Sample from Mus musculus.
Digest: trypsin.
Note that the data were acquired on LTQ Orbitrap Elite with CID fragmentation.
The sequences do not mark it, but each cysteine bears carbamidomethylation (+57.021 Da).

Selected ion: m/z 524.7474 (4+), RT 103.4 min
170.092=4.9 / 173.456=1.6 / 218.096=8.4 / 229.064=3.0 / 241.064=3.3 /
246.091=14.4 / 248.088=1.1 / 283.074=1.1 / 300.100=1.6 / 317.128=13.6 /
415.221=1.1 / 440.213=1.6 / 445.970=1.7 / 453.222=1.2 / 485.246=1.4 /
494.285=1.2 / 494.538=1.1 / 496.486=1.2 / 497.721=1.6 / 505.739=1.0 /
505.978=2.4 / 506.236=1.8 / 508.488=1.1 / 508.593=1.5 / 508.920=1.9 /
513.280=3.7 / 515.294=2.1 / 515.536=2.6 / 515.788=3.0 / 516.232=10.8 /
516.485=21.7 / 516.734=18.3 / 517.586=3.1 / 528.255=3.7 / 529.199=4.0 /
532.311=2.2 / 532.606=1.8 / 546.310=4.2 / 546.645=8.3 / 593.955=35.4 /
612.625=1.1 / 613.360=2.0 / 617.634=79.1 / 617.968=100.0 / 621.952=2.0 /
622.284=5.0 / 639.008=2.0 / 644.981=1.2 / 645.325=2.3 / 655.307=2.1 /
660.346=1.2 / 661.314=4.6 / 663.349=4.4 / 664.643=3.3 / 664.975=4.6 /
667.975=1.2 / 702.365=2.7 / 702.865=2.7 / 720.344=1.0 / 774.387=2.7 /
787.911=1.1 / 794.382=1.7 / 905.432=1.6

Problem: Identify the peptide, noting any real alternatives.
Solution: NMAPDLRQDFNMMEQKK
Conf.: 0.99
Other candidates: nothing close

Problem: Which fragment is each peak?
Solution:
a2 218.096
b2-17 229.064
b2 246.091
b3-17 300.100
b3 317.128
DLRQ internal 513.280
y8(2+) 528.255
y4 532.311
y14(3+) 593.955
y15(3+) 617.634
y15(3+) iso1 617.968
y16(3+) 661.314
y5 663.349
y6 794.382

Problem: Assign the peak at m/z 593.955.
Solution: m/z 593.955 is assigned as y14(3+), that is, the last 14 residues (PDLRQDFNMMEQKK), charge 3+.

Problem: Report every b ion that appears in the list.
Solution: b2 and b3.

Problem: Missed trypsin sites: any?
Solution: Yes, 2; the enzyme did not cut after R7 and K16.

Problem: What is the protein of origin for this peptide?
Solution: Alpha-adducin (Add1, Q9QYC0), residues 40 to 56.